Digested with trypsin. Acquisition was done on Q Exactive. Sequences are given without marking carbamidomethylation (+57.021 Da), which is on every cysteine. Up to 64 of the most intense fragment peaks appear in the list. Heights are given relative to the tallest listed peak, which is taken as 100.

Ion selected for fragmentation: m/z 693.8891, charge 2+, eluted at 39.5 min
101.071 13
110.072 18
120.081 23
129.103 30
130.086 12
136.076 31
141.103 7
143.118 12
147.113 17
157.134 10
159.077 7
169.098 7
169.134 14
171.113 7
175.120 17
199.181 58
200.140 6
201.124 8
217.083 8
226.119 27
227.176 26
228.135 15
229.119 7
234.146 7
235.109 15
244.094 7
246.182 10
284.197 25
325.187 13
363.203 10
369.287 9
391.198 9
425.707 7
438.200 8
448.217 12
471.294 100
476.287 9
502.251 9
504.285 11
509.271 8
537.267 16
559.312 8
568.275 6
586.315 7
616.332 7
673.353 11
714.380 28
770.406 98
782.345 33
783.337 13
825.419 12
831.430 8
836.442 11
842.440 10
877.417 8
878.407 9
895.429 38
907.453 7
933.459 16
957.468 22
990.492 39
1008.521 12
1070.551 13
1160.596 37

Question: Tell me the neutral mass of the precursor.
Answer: Neutral mass: 1385.764 Da; formula: (m/z − 1.00728) × 2.

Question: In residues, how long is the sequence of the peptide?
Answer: It has 14 residues.

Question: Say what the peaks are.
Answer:
* 147.113 = y1
* 234.146 = y2
* 559.312 = y5
* 616.332 = y6
* 673.353 = y7
* 770.406 = y8
* 990.492 = y10
* 1160.596 = y12
* 227.176 = b2
* 284.197 = b3
* 129.103 = y1-H2O
* 130.086 = y1-NH3
* 199.181 = a2
* 228.135 = int(GLG)
* 391.198 = int(GLGY)
* 438.200 = int(PGGPE)
* 537.267 = int(PGGPEV)
* 136.076 = imm. Y

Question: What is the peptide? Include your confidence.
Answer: LIGLGYPGGPEVSK, almost certain
Likely co-fragmented peptide: GNHASTVNLLLDQGADPQVK [z=3] - y2 246.182, y4 471.294, y7 714.380, y8 842.440, y9 957.468, y10 1070.551